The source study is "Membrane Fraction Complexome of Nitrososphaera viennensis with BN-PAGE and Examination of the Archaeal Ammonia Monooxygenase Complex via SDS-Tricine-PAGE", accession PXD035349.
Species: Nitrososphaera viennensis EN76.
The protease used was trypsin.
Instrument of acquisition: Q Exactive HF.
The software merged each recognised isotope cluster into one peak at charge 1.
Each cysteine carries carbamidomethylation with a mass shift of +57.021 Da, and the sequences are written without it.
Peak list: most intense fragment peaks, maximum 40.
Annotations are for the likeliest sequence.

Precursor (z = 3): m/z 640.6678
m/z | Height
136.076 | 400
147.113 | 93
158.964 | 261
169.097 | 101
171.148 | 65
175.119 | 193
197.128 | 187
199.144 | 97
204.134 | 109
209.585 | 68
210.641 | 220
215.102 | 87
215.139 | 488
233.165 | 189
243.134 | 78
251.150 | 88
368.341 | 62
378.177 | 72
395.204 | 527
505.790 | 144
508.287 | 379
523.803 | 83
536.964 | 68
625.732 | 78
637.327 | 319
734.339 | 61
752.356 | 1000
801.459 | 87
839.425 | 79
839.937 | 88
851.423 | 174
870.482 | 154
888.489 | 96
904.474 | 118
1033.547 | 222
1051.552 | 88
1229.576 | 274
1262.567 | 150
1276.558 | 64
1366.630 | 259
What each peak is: y1 +R 175.119, y3 +GY 395.204, y4 +L 508.287, y5 +E 637.327, y6 +D 752.356, y7 +V 851.423, y11 1229.576, y12 +H 1366.630, y15^2 +VVL 839.425, b2 +EI 243.134, y3-NH3 378.177, y6-H2O 734.339, b8-H2O 801.459, b9-H2O 888.489, b10-H2O 1051.552, a2 215.139, internal VV-CO 171.148, internal VV 199.144, internal VD 215.102, internal LH 251.150, imm(Y) 136.076
Sequences that fit:
1. EIVVLHGASYVDELGYR: very high, 99%
Modifications: none | Elemental formula: C87H134N22O27 | Theoretical neutral mass: 1918.9789 Da | Explained intensity: 67% | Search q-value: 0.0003 | Organism: Nitrososphaera viennensis | Measured neutral mass: 1918.982 Da | Stretches of unproven order: E1-I2, V3-L5, G7-Y10, G15-Y16